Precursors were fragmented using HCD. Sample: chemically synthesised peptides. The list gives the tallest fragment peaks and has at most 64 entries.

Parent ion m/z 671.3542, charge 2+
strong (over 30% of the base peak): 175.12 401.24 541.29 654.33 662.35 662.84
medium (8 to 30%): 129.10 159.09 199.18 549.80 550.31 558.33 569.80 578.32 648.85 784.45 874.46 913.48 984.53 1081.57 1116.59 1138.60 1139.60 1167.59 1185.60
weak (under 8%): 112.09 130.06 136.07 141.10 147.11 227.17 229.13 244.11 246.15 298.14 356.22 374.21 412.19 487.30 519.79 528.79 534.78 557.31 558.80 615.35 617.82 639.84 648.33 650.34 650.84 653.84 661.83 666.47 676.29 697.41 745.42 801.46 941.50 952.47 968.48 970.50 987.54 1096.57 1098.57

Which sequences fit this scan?
1) WGPAESRALQAR, 99%

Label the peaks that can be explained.
precursor-17^2 at 662.84, y10-17^2 at 541.29, y7^2 at 401.24, y1 at 175.12, precursor-18^2 at 662.35, y10^2 at 549.80, imm(W) at 159.09, a11 at 1139.60, y11-17 at 1138.60, y7-17 at 784.45, y11-17^2 at 569.80, b11 at 1167.59, y11^2 at 578.32, y5 at 558.33, y10-17 at 1081.57, y9-17 at 984.53, y8-17 at 913.48, b2 at 244.11, b10 at 1096.57, y6-17 at 697.41, y4 at 487.30, y3 at 374.21, y7 at 801.46, internal PAE at 298.14, y2-17 at 229.13, y2 at 246.15, b9 at 968.48, imm(R-17) at 112.09, b4 at 412.19

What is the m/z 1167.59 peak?
m/z 1167.59: b11, the first 11 residues (WGPAESRALQA), charge 1+.

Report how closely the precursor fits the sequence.
Error -0.8 ppm vs. calculated m/z 671.3547.

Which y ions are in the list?
y1, y2, y3, y4, y5, y7, y10 and y11.